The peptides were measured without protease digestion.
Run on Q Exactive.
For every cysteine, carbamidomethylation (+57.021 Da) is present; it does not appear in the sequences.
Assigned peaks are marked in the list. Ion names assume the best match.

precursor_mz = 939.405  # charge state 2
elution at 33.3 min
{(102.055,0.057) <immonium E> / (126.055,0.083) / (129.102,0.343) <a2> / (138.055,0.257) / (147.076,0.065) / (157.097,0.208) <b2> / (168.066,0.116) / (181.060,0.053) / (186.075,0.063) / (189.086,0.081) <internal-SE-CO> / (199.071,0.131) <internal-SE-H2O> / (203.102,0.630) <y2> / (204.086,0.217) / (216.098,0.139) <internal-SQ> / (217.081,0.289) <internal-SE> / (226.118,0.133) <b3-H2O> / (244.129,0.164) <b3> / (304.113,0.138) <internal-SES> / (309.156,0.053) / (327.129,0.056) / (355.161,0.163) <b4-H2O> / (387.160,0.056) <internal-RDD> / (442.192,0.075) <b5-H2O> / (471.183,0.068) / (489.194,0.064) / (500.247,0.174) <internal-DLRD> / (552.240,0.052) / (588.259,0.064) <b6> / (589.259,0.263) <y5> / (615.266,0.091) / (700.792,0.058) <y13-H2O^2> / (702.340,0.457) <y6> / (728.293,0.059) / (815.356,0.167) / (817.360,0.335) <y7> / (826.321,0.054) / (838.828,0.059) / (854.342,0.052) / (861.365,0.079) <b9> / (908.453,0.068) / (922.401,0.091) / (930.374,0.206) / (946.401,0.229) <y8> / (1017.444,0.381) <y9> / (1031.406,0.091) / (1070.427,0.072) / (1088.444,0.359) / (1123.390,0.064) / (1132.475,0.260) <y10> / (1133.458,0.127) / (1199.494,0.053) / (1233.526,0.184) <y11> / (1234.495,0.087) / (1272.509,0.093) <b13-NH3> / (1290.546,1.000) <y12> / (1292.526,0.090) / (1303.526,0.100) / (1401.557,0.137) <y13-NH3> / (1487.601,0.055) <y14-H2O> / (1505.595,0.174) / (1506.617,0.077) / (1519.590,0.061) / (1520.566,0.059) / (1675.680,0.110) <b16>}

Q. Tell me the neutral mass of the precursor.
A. Take the m/z, subtract 1.00728, multiply what remains by 2, and you get 1876.795 Da.

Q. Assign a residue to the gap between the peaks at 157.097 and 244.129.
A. The separation is 87.032, consistent with serine (S) at residue mass 87.032.

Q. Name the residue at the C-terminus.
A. Serine (S).

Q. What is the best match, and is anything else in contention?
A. GVSESQGTDAEDLRDDPS (confident, 99%)

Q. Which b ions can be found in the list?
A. b2, b3, b6, b9 and b16.